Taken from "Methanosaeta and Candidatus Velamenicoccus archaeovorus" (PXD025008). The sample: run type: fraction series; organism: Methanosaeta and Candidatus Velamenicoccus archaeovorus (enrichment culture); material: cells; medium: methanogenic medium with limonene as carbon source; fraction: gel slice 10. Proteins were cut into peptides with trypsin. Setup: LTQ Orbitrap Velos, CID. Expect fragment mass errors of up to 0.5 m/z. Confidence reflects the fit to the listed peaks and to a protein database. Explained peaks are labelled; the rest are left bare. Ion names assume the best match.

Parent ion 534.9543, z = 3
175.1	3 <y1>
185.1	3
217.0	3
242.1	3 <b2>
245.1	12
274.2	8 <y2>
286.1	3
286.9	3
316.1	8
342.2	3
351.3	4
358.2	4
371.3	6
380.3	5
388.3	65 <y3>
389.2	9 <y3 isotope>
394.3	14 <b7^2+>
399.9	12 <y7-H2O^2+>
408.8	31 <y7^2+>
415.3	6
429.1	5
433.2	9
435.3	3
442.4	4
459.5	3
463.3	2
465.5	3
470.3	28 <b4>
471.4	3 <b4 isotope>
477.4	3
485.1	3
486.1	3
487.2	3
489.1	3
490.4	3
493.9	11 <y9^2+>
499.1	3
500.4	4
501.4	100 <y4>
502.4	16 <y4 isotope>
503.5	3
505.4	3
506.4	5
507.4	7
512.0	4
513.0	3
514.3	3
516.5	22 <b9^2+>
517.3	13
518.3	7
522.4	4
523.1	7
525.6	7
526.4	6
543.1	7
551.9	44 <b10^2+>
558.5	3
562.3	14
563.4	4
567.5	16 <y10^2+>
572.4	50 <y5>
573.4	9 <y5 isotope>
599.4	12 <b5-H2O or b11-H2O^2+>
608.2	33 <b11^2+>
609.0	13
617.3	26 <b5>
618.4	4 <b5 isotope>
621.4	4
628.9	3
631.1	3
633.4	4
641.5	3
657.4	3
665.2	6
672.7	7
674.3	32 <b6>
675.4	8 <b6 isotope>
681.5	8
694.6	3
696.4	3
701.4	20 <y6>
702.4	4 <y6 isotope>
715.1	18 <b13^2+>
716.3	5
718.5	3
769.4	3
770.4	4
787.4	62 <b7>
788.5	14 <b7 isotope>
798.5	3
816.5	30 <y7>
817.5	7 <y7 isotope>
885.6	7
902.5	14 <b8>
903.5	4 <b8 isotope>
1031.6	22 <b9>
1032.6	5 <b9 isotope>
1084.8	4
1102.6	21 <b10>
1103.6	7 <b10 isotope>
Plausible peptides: {"IQEVFGIDEAINVR": "almost certain, 99%"}
Mods: none
Calculated monoisotopic mass: 1601.8413 Da
Matched intensity: 72%
Bond coverage: 11 of 13
Measured neutral mass: 1601.841 Da